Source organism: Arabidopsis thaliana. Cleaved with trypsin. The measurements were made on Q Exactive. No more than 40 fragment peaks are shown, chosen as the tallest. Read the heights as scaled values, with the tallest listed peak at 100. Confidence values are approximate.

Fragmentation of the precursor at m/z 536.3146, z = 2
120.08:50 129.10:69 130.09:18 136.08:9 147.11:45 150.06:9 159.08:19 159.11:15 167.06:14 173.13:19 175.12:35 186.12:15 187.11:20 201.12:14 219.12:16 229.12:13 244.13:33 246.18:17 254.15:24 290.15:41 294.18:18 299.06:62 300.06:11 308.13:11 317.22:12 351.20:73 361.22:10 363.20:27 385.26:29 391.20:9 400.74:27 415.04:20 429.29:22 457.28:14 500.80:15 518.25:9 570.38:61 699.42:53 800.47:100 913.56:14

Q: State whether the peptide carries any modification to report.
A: No reportable modification.

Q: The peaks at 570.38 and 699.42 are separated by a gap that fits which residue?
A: Observed 129.04, residue mass 129.04, matched to glutamate (E).

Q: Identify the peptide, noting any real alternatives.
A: ASITEGKPIR (secure, 99%)

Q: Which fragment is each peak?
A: 800.47 is y7 | 570.38 is y5 | 699.42 is y6 | 175.12 is y1 | 385.26 is y3 | 400.74 is y7 2+ | 254.15 is b3-H2O | 159.08 is b2 | 500.80 is y9 2+ | 457.28 is y8 2+ | 913.56 is y8

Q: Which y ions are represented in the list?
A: y1, y3, y5, y6, y7, y8 and y9.

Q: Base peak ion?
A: Ion y7 is the peak at m/z 800.47: the last 7 residues (TEGKPIR), charge 1+.

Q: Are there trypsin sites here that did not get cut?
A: Missed sites: 0.